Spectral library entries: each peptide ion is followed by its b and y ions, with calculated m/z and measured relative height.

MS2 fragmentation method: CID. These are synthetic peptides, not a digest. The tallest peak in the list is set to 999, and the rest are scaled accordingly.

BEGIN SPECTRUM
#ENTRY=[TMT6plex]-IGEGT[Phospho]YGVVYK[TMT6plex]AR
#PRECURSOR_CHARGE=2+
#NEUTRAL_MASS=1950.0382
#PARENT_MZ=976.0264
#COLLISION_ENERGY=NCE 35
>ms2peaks
m=343.254;h=110 = b1 | m=400.276;h=110 = b2 | m=529.318;h=290 = b3 |
m=586.340;h=80 = b4 | m=603.414;h=70 = y3 | m=711.871;h=20 = y10(2+) |
m=766.477;h=210 = y4 | m=767.354;h=80 = b5 | m=776.392;h=30 = y11(2+) |
m=804.903;h=140 = y12(2+) | m=853.452;h=140 = b11(2+) | m=865.546;h=579 = y5 |
m=888.971;h=150 = b12(2+) | m=930.417;h=130 = b6 | m=964.614;h=40 = y6 |
m=987.439;h=30 = b7 | m=1021.636;h=290 = y7 | m=1086.507;h=90 = b8 |
m=1184.699;h=999 = y8 | m=1185.575;h=509 = b9 | m=1348.639;h=60 = b10 |
m=1365.713;h=20 = y9 | m=1422.734;h=90 = y10 | m=1608.798;h=60 = y12 |
m=1705.897;h=20 = b11 | m=1776.934;h=70 = b12
END SPECTRUM